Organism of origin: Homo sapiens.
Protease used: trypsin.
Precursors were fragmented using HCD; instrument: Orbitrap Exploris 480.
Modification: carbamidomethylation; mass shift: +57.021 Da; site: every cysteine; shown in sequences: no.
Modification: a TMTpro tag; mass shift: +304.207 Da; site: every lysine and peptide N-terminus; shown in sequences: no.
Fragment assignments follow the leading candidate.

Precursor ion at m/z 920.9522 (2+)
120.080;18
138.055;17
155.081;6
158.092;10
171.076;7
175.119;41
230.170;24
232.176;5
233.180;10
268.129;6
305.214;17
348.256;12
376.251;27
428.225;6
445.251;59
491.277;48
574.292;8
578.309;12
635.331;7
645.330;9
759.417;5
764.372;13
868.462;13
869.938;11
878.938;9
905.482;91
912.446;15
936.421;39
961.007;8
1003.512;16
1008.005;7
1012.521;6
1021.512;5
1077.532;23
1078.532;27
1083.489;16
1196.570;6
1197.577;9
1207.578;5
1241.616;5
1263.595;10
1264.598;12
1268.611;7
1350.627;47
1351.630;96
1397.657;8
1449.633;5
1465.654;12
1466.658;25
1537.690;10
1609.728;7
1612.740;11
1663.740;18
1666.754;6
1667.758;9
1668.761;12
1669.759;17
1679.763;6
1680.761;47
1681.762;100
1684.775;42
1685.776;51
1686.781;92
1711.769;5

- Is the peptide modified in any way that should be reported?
  No.

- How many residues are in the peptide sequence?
  16 residues.

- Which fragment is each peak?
  y1: 175.12
y5: 445.25
y6: 574.29
y7: 645.33
y9: 905.48
y11: 1077.53
y13: 1263.60
y14: 1350.63
y15: 1465.65
b1: 376.25
b2: 491.28
b3: 578.31
b4: 635.33
b5: 764.37
b7: 936.42
b8: 1083.49
b9: 1196.57
y1-17: 158.09
y5-17: 428.23
a1: 348.26
precursor-17^2+: 912.45
Imm-F: 120.08
intact tag: 305.21
y11 isotope: 1078.53
y13 isotope: 1264.60

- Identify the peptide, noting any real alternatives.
  * ADSGEGDFLAEGGGVR [99%]

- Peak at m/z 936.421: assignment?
  m/z 936.421, ion b7, the first 7 residues (ADSGEGD), charge 1+.

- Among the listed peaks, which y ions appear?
  y1, y5, y6, y7, y9, y11, y13, y14 and y15.